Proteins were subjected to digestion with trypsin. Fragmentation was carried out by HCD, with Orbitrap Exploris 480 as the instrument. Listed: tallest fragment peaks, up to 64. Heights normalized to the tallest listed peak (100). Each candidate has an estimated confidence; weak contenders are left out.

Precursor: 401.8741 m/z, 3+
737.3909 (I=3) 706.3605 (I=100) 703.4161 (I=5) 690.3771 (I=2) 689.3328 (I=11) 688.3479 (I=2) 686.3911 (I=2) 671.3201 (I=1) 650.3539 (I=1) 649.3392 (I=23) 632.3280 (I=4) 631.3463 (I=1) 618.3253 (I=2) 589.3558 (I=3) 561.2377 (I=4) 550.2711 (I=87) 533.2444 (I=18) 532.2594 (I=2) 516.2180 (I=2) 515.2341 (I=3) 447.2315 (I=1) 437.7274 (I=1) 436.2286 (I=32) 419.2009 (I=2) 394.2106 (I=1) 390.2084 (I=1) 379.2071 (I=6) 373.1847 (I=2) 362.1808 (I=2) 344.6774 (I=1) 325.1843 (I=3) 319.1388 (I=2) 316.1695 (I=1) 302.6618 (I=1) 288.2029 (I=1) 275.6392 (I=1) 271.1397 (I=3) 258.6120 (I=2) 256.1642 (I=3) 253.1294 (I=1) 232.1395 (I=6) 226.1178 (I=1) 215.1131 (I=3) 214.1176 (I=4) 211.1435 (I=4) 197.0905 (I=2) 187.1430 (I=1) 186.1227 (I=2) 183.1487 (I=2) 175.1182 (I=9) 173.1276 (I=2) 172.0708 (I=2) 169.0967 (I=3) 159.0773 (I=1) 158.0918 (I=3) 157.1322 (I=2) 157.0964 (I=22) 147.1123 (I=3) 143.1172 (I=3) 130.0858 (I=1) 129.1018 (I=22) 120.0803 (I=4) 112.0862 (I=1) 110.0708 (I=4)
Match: ISEHSFISQR - 0.90
PTMs: none | Calculated mass: 1202.6044 Da | Precursor error: -3.2 ppm | Matched intensity: 7% | Bond coverage: 5 of 9 | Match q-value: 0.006 | Residues whose order the peaks leave open: I1-E3, F6-I7, S8-Q9
Peak assignments: 110.07 -> imm H, 112.09 -> imm R-17, 120.08 -> imm F, 158.09 -> y(1)-17, 173.13 -> a(2), 175.12 -> y(1), 373.18 -> y(3)-17, 390.21 -> y(3), 437.73 -> y(7)^2, 650.35 -> y(5), 737.39 -> y(6)